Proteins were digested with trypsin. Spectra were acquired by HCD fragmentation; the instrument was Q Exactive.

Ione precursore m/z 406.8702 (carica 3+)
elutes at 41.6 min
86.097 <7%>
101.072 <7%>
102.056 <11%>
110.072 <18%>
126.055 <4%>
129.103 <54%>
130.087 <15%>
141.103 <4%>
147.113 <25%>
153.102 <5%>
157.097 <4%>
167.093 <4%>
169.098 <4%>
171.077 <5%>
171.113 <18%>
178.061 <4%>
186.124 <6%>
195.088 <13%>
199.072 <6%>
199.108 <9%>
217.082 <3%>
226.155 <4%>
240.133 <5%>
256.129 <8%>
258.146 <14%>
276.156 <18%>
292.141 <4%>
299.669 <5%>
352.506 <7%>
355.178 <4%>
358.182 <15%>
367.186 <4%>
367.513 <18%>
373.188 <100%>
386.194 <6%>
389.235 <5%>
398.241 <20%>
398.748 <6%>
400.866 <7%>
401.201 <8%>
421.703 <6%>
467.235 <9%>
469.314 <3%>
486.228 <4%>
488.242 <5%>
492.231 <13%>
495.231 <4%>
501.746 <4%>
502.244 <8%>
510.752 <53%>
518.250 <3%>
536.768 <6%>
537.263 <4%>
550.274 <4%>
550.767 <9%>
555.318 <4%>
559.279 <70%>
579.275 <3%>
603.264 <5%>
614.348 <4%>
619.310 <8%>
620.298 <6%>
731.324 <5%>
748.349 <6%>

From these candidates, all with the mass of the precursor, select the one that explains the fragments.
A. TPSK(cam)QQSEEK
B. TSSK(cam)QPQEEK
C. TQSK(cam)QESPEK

A
The b and y ion matches total 8 for A, 3 for B and 3 for C.

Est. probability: 90%
Fragment ions: [(101.072, "immonium Q"), (102.056, "immonium E"), (129.103, "y1-H2O"), (130.087, "y1-NH3"), (147.113, "y1"), (171.113, "a2"), (199.072, "int SE-H2O"), (199.108, "b2"), (217.082, "int SE"), (258.146, "a3"), (276.156, "y2"), (373.188, "y9^3+"), (400.866, "prec-H2O^3+"), (401.201, "prec-H2O^3+ isotope"), (467.235, "y7^2+"), (492.231, "y4"), (501.746, "y8-H2O^2+"), (502.244, "y8-NH3^2+"), (510.752, "y8^2+"), (550.274, "y9-H2O^2+"), (550.767, "y9-NH3^2+"), (559.279, "y9^2+"), (603.264, "y5-NH3"), (731.324, "y6-NH3"), (748.349, "y6")]